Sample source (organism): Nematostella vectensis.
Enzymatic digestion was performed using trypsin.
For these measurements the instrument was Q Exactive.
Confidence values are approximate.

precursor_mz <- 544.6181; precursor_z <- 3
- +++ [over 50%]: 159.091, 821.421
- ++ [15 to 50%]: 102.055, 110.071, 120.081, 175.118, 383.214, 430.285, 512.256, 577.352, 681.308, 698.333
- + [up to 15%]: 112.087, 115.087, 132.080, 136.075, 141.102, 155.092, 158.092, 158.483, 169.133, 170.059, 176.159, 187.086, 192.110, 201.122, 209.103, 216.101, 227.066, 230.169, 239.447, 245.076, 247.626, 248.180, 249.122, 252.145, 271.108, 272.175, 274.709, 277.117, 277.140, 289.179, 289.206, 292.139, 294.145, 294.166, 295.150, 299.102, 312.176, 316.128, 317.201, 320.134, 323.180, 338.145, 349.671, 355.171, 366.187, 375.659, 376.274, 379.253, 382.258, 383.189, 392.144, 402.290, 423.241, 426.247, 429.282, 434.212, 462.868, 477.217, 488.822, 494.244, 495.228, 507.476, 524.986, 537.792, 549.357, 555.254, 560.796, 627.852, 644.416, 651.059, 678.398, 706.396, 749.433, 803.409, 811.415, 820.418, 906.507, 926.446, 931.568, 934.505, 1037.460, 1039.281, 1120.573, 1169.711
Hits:
1. [TMT6plex]-SLFEDLWEAHR: 0.99
Calculated monoisotopic mass: 1630.8306 Da; Precursor error: +1.1 ppm; Cleavages seen: 10 of 10; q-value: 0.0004; Source protein: Uncharacterized protein (NEMVEDRAFT_v1g240619, A7RTS2); Organism: Nematostella vectensis; Neutral mass: 1630.832 Da; Order not shown by the fragments: none
Ions assigned: 175.118 is y1 +R, 312.176 is y2 +H, 383.214 is y3 +A, 192.110 is y3++, 512.256 is y4 +E, 698.333 is y5 +W, 349.671 is y5++, 811.415 is y6 +L, 926.446 is y7 +D, 317.201 is b1 +[TMT6plex]-S, 430.285 is b2 +L, 577.352 is b3 +F, 706.396 is b4 +E, 821.421 is b5 +D, 934.505 is b6 +L, 1120.573 is b7 +W, 158.092 is y1-NH3, 294.166 is y2-H2O, 295.150 is y2-NH3, 366.187 is y3-NH3, 494.244 is y4-H2O, 495.228 is y4-NH3, 247.626 is y4-H2O++, 681.308 is y5-NH3, 803.409 is b5-H2O, 289.206 is a1, 402.290 is a2, 549.357 is a3, 678.398 is a4, 906.507 is a6, 209.103 is int. AH, 227.066 is int. ED-H2O, 245.076 is int. ED, 249.122 is int. FE-CO, 277.117 is int. FE, 316.128 is int. WE, 320.134 is int. EAH-H2O, 338.145 is int. EAH, 392.144 is int. FED, 102.055 is imm. E, 110.071 is imm. H, 112.087 is imm. R-NH3, 120.081 is imm. F, 159.091 is imm. W, 230.169 is cleaved tag